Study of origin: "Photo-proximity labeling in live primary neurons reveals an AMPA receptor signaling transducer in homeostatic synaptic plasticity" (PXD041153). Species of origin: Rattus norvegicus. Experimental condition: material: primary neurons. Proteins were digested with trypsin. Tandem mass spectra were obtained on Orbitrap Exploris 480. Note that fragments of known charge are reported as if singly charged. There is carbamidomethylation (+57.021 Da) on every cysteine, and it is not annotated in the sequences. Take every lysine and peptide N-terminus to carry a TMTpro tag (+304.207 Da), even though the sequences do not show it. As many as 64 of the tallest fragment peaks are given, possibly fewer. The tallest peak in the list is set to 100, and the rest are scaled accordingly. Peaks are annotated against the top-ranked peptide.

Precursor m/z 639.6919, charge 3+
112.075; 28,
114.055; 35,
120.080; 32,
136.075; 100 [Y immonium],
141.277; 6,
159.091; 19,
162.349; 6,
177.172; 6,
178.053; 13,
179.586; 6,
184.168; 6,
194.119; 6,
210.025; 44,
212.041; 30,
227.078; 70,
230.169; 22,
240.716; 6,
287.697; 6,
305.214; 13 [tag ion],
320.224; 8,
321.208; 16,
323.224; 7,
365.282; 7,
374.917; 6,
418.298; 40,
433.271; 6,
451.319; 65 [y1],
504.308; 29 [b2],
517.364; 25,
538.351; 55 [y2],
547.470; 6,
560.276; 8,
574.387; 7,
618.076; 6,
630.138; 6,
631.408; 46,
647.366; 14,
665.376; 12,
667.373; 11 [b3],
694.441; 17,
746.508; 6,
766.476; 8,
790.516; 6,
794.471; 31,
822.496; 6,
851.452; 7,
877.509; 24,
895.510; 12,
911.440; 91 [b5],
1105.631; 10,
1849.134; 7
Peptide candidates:
#1 AQYEDIAQRSK: very high
Formula: C71[13C]14H139N19[15N]4O26
Monoisotopic mass: 1916.0613 Da
Error: -3.9 ppm
Backbone bonds with an ion: 5 of 10
Protein's organism: Rattus norvegicus
Precursor neutral mass: 1916.054 Da